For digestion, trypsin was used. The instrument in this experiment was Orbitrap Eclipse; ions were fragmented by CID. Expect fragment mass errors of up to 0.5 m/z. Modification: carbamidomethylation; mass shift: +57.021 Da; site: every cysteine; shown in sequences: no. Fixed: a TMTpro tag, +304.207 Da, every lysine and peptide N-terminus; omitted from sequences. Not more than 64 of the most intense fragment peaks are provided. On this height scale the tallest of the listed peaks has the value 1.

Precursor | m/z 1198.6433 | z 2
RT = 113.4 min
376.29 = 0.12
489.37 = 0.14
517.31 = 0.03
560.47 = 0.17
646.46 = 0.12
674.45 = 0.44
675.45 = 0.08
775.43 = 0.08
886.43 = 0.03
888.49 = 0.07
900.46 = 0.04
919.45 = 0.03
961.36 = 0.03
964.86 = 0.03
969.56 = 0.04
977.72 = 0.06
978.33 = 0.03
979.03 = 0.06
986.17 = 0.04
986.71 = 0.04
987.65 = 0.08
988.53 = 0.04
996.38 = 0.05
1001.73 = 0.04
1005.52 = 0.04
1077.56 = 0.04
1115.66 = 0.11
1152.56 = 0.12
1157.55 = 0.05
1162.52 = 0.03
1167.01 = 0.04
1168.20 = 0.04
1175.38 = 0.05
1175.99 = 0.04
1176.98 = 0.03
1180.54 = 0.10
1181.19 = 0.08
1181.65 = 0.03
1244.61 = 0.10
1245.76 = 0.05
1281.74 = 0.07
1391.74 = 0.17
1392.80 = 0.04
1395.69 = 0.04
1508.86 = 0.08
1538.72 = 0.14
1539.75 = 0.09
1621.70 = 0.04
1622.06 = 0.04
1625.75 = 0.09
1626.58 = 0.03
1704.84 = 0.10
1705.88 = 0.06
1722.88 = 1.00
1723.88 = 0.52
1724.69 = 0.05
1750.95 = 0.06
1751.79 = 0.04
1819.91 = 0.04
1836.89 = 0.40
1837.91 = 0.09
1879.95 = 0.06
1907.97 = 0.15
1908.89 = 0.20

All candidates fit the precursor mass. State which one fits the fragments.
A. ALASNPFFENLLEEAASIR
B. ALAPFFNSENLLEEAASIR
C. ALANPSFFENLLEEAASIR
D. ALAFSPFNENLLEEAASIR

ALANPSFFENLLEEAASIR, choice C. The matched b and y ions number 23 for A, 20 for B, 26 for C and 20 for D.

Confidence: 0.99
Peak assignments: 376.29 = b1, 489.37 = b2, 517.31 = y5, 560.47 = b3, 646.46 = y6 or a4, 674.45 = b4, 675.45 = b4 13C, 775.43 = y7, 888.49 = y8, 977.72 = a7, 987.65 = b7-H2O, 1001.73 = y9, 1005.52 = b7, 1115.66 = y10, 1152.56 = b8, 1244.61 = y11, 1245.76 = y11 13C, 1281.74 = b9, 1391.74 = y12, 1392.80 = y12 13C, 1395.69 = b10, 1508.86 = b11, 1538.72 = y13, 1539.75 = y13 13C, 1622.06 = b12, 1625.75 = y14, 1626.58 = y14 13C, 1704.84 = y15-H2O, 1722.88 = y15, 1723.88 = y15 13C, 1750.95 = b13, 1751.79 = b13 13C, 1819.91 = y16-NH3, 1836.89 = y16, 1837.91 = y16 13C, 1879.95 = b14, 1907.97 = y17, 1908.89 = y17 13C